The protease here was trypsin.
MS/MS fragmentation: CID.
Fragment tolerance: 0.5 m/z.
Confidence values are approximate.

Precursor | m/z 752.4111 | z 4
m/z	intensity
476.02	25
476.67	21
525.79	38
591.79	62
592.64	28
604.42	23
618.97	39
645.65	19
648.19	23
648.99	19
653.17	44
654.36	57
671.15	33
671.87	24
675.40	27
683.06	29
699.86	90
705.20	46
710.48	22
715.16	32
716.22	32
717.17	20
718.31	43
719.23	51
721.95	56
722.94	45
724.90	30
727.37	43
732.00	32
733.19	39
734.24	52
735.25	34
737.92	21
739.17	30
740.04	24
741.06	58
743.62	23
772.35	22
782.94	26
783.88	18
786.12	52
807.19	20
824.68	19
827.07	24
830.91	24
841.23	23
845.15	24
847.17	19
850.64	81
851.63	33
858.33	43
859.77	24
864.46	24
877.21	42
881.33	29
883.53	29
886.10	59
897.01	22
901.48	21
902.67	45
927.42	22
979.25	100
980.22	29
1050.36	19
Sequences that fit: {"[Carbamidomethyl]-GHAAPILYAVWAEAGFLPEAELLNLRK": "outside chance, 25%", "GH[Carbamidomethyl]AAPILYAVWAEAGFLPEAELLNLRK": "outside chance, 10%"}
The peaks do not settle the modification site.
Ions assigned (top candidate): {"979.25": "y17^2", "850.64": "y15^2", "886.10": "y16^2", "654.36": "b12^2", "786.12": "y14^2", "719.23": "b13^2", "653.17": "y17^3", "618.97": "b11^2", "525.79": "b10^2", "782.94": "b15^2", "604.42": "b6"}